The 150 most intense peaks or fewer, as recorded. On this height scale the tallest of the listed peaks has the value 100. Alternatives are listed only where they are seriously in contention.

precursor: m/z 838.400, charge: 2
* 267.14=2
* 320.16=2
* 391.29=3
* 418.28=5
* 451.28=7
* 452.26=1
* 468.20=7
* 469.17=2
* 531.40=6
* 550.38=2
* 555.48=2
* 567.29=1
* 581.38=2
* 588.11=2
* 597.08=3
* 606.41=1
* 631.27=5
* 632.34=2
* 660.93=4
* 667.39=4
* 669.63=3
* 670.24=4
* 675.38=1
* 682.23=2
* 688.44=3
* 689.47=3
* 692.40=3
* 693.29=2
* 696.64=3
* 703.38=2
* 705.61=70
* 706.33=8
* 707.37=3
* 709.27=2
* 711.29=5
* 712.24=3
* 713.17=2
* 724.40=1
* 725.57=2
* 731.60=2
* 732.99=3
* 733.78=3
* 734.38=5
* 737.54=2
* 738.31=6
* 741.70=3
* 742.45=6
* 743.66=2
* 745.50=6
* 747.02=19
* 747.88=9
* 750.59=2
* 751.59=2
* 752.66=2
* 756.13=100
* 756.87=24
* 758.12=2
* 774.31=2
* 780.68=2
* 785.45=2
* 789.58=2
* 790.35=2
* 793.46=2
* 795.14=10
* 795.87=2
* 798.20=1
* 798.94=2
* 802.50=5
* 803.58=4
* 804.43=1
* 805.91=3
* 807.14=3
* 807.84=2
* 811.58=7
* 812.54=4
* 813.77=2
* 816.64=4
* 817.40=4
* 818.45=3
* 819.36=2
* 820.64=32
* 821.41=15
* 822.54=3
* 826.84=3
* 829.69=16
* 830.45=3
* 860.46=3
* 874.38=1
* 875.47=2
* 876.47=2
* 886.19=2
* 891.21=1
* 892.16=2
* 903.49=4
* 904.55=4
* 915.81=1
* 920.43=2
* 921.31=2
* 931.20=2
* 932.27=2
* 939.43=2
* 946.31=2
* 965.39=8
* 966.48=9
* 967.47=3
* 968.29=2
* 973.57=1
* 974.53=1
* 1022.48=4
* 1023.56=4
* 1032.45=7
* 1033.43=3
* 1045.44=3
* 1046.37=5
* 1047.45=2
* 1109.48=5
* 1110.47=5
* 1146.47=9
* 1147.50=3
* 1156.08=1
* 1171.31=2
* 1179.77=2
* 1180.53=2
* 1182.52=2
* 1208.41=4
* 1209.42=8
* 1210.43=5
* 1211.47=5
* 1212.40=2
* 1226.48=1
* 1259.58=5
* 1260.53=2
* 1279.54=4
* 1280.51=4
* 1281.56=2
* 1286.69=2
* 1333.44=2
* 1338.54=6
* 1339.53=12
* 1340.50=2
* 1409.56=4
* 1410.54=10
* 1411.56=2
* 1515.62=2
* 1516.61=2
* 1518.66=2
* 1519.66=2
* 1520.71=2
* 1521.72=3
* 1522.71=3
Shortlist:
* (tmtpro)-YYGGGYGSTQATF 90%
Monoisotopic mass: 1674.7850 Da
Matched intensity: 9%
Bond coverage: 8 of 12
Specificity: one end was not made by the enzyme
Labelled peaks:
mz,ion
267.14,y2
468.20,b1
469.17,b1 isotope
631.27,b2
632.34,b2 isotope
670.24,b3-H2O
688.44,b3
711.29,y7
712.24,y7 isotope
965.39,b6
1022.48,b7
1045.44,y11
1109.48,b8
1208.41,y12
1338.54,b10
1409.56,b11

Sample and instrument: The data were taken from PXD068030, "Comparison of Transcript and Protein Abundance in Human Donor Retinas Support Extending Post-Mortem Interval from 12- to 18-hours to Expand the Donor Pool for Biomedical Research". Sample: Homo sapiens. Sample conditions: material: retina (macular punch inferior to fovea); mixed in multiplex: post-mortem interval 12 h and 18 h, 7 donors; fraction: high pH fraction 22% acetonitrile. enzyme=trypsin. The mass spectrometer used was Orbitrap Eclipse, with CID as the fragmentation method. Low-resolution MS/MS; allow 0.5 m/z on fragment masses.